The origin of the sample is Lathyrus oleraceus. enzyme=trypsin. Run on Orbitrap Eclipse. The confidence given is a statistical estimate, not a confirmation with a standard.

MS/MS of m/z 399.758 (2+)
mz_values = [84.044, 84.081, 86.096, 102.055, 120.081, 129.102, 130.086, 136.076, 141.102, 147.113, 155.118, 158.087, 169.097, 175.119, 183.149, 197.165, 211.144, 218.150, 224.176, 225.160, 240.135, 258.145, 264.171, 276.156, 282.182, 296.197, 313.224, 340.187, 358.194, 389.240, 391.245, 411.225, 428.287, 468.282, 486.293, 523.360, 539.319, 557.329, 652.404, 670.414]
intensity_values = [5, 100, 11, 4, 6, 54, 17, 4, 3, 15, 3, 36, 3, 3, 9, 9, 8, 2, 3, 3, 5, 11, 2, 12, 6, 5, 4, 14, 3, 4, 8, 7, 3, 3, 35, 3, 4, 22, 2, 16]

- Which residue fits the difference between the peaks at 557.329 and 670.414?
  A gap of 113.085 fits leucine or isoleucine (L/I), residue mass 113.084.

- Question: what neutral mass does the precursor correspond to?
  The expression (m/z − 1.00728) × 2 evaluates to 797.501 Da.

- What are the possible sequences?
  KLAPLEK (confident)

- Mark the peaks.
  {"imm(E-H2O)": 84.044, "imm(K-NH3)": 84.081, "imm(L/I)": 86.096, "imm(E)": 102.055, "y(1)-H2O": 129.102, "y(1)-NH3": 130.086, "y(1)": 147.113, "b(2)-H2O": 224.176, "b(2)-NH3": 225.160, "y(2)-H2O": 258.145, "y(2)": 276.156, "internal-LAP": 282.182, "b(3)-NH3": 296.197, "b(3)": 313.224, "internal-PLE": 340.187, "y(3)": 389.240, "precursor-NH3 2+": 391.245, "internal-APLE": 411.225, "y(4)-H2O": 468.282, "y(4)": 486.293, "b(5)": 523.360, "y(5)-H2O": 539.319, "y(5)": 557.329, "b(6)": 652.404, "y(6)": 670.414}

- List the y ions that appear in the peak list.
  y1, y2, y3, y4, y5 and y6.